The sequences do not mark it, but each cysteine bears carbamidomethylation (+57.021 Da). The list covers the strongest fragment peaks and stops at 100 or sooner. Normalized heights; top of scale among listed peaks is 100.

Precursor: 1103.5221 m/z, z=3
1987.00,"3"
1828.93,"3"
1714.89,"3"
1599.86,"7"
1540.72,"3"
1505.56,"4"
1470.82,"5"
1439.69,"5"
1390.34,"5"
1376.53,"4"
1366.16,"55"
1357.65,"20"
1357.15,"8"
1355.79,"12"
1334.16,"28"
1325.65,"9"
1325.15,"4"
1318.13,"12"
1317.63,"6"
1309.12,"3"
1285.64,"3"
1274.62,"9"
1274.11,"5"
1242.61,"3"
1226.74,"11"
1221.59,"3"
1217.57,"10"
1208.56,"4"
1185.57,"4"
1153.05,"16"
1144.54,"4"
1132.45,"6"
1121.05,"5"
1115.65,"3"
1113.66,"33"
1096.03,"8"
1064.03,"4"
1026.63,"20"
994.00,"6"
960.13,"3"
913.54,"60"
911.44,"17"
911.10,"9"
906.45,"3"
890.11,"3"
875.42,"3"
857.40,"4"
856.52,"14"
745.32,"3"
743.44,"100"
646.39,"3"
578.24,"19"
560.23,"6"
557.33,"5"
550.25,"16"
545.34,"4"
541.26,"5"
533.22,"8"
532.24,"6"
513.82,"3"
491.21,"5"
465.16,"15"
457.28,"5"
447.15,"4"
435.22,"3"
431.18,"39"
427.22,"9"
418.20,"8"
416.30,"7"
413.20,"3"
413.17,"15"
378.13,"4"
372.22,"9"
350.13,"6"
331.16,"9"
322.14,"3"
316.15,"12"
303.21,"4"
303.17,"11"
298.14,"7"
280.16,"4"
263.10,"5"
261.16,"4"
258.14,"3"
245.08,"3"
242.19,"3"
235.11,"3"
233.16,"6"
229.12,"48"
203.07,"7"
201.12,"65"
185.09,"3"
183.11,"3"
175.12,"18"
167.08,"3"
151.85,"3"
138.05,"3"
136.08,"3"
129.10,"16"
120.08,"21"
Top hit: DLSDFPSLENGM[+15.9949]GTNDEDELSLGLPTELKR, almost certain, 99%
Cleavages seen: 26 of 29
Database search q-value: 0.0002
Protein match: Reticulophagy regulator 1 (RETREG1, Q9H6L5)
Protein positions: 346-375
Taxon: Homo sapiens
Residues whose order the peaks leave open: D1-L2, G11-M12, G13-T14
Peak assignments:
- 175.12: y1
- 303.21: y2
- 416.30: y3
- 545.34: y4
- 646.39: y5
- 743.44: y6
- 372.22: y6++
- 856.52: y7
- 913.54: y8
- 457.28: y8++
- 1026.63: y9
- 513.82: y9++
- 1113.66: y10
- 557.33: y10++
- 1226.74: y11
- 1355.79: y12
- 1470.82: y13
- 1599.86: y14
- 1714.89: y15
- 1828.93: y16
- 1987.00: y18
- 994.00: y18++
- 1096.03: y20++
- 1153.05: y21++
- 1217.57: y22++
- 1274.11: y23++
- 1317.63: y24++
- 1366.16: y25++
- 1439.69: y26++
- 1540.72: y28++
- 229.12: b2
- 316.15: b3
- 431.18: b4
- 578.24: b5
- 875.42: b8
- 906.45: y16-NH3++
- 1064.03: y20-CH4SO++
- 1121.05: y21-CH4SO++
- 1144.54: y21-NH3++
- 1185.57: y22-CH4SO++
- 1208.56: y22-H2O++
- 1285.64: y24-CH4SO++
- 1309.12: y24-NH3++
- 1334.16: y25-CH4SO++
- 1357.15: y25-H2O++
- 1357.65: y25-NH3++
- 298.14: b3-H2O
- 413.17: b4-H2O
- 560.23: b5-H2O
- 857.40: b8-H2O
- 201.12: a2
- 550.25: a5
- 167.08: PS-H2O internal
- 185.09: PS internal
- 203.07: SD internal
- 235.11: DF-CO internal
- 242.19: LK internal
- 245.08: DE internal
- 258.14: SLG internal
- 263.10: DF internal
- 350.13: SDF internal
- 427.22: PSLE internal
- 541.26: PSLEN internal
- 120.08: F immonium
- 1274.62: y23++ iso1
- 1318.13: y24++ iso1

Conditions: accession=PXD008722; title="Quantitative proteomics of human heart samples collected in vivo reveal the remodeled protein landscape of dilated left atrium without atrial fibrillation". The material is from Homo sapiens. Proteolysis was carried out with trypsin. Measured on Q Exactive (HCD).